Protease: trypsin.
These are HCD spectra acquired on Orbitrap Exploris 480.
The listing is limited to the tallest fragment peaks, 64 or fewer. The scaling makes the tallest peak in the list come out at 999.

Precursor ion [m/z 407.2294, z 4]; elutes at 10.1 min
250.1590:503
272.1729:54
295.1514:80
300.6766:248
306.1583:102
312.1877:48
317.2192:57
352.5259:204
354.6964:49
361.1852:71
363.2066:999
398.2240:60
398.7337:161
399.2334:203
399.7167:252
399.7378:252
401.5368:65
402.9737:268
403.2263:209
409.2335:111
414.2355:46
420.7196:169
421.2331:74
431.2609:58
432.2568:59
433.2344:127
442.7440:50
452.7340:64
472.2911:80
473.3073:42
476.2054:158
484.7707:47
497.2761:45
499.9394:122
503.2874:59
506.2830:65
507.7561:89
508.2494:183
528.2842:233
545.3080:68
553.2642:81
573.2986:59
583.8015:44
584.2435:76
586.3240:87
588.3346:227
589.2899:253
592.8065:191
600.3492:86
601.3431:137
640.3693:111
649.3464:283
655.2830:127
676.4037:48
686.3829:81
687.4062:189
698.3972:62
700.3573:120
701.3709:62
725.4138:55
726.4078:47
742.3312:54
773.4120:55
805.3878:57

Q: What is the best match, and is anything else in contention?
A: KTVIESKDPEARPR [near certain]

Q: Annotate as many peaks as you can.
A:
mz,ion
363.21,y6 2+
250.16,y4 2+
649.35,y11 2+
402.97,precursor-NH3 4+
528.28,y9 2+
403.23,precursor-NH3 4+ iso1
352.53,y9 3+
592.81,y10 2+
420.72,y7 2+
433.23,y11 3+
499.94,y13 3+
640.37,b6-H2O
725.41,y6
272.17,y2
442.74,b8-NH3 2+
354.70,y6-NH3 2+
484.77,y8 2+
583.80,y10-H2O 2+

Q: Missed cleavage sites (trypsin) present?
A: The number of missed sites is 2: after K1 and K7.

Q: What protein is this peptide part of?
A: DNA-directed RNA polymerase subunit beta' (rpoC, Q1D7U2), residues 1050 to 1063.